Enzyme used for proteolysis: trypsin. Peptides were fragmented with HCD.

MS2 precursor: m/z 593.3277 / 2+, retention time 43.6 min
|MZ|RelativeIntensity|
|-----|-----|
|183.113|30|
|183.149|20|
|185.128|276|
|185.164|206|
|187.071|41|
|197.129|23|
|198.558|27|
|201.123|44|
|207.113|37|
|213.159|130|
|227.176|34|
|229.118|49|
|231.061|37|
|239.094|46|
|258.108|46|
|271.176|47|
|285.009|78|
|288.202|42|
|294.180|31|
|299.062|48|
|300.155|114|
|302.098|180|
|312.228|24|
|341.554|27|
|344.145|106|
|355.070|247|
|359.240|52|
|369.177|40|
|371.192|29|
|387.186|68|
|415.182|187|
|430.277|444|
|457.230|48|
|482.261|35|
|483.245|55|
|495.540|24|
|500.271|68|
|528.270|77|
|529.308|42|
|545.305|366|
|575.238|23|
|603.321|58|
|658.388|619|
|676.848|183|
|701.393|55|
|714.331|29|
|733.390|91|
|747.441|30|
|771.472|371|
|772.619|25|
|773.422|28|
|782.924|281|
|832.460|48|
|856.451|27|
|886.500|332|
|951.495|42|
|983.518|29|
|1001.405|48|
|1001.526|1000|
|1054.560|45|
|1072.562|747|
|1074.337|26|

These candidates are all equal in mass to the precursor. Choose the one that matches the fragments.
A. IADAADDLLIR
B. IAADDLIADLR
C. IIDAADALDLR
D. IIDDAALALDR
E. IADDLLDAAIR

The peptide is IADDLLDAAIR (E). The number of matched b and y ions is 7 for A, 6 for B, 5 for C, 6 for D and 13 for E.

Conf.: almost certain
Labelled peaks: 1001.526: y9, 1072.562: y10, 658.388: y6, 430.277: y4, 771.472: y7, 545.305: y5, 886.500: y8, 185.128: b2, 415.182: b4, 302.098: int ADD, 300.155: b3, 344.145: int DDL, 528.270: b5, 387.186: a4, 500.271: a5, 359.240: y3, 229.118: int DL, 457.230: int DDLL, 271.176: y2-NH3, 258.108: int DAA, 1054.560: y10-H2O, 201.123: int DL-CO, 288.202: y2, 187.071: int AD, 231.061: int DD, 227.176: int LL, 371.192: int LDAA, 983.518: y9-H2O